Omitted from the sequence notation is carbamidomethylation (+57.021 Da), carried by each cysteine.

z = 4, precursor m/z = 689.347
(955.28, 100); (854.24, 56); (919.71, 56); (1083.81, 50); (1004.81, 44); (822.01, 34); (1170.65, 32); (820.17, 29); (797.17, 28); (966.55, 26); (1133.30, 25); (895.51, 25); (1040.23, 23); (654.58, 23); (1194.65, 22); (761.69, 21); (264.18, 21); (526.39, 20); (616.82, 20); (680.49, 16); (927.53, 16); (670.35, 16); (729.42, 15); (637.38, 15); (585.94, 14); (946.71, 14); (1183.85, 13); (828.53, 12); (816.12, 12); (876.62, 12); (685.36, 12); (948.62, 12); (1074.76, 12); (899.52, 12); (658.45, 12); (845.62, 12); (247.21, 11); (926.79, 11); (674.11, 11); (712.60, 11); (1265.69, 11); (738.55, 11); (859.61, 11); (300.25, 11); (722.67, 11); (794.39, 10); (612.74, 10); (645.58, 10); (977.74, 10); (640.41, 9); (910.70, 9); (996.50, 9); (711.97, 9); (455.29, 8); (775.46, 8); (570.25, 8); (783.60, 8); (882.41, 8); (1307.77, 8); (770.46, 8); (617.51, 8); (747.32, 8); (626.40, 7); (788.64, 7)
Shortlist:
1. QYPTVSAVAMNAVDHPFGGSAKPGQPK (prob. 0.99)
Mods: none
Molecular formula: C122H188N34O37S
Calculated mass: 2753.3595 Da
Intensity explained: 60%
Cleavages seen: 16 of 26
Order not fixed by the main ion series: Q1-Y2, P16-F17, G18-K22, P23-K27
Fragment matches:
- y5, 526.39
- y12^2, 585.94
- b12^2, 617.51
- y19^3 or y6-NH3, 637.38
- y13-H2O^2, 645.58
- y6 or y13^2, 654.58
- y20^3, 670.35
- y14^2, 711.97
- b7-H2O, 729.42
- b7, 747.32
- y15^2, 761.69
- y16^2, 797.17
- y25^3, 822.01
- b8-H2O, 828.53
- y17^2, 854.24
- b9-H2O, 899.52
- y18-H2O^2, 910.70
- y18^2, 919.71
- y10, 926.79
- y19^2, 955.28
- y20^2, 1004.81
- y21^2, 1040.23
- y22-H2O^2, 1074.76
- y22^2, 1083.81
- y23^2, 1133.30
- y12, 1170.65
- y24^2, 1183.85
- y13, 1307.77

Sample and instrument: Recorded for this sample: run type: fraction series; organism: Candidatus Nanohaloarchaeum antarcticus with Halorubrum lacusprofundi (enrichment co-culture); material: cells (whole cell protein extract); extract: SDS-PAGE gel slice, in-gel trypsin digest; fraction: gel slice below 52 kDa. Proteolysis: trypsin. Instrument | Orbitrap Fusion Lumos. Low-resolution MS/MS; allow 0.5 m/z on fragment masses.